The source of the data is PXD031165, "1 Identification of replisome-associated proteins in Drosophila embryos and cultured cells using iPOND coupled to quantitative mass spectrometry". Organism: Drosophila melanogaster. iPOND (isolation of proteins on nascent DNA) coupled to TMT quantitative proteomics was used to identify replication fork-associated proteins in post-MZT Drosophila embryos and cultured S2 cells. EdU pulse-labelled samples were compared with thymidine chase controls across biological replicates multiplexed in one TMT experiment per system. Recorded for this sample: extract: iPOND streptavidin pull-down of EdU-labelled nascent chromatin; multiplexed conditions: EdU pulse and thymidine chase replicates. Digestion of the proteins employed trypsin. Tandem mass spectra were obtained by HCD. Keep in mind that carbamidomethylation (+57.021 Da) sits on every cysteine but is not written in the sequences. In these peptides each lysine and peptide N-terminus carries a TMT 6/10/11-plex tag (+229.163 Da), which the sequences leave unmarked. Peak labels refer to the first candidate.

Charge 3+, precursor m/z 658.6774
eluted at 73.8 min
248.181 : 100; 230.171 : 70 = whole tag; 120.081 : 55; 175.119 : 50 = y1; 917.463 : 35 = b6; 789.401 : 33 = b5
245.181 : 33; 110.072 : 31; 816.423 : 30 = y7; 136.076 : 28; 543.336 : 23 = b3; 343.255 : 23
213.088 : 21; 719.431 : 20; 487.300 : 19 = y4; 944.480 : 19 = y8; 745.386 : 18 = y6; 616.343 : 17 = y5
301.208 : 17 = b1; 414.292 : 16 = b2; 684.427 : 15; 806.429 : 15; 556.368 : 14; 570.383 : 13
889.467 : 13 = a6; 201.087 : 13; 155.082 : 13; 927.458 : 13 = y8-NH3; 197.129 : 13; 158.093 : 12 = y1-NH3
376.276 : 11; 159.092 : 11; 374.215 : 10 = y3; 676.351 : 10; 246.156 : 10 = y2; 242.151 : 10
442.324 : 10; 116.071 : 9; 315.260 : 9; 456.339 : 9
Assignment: ALEDMQIQAEELQAR 99%
PTMs: only the fixed ones; Matched intensity: 45%; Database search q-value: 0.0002; Source protein: Structural maintenance of chromosomes protein (glu, Q9U6I2); Position in protein: 789-803; Taxon: Drosophila melanogaster; Observed mass: 1973.010 Da; Residues whose order the peaks leave open: D4-M5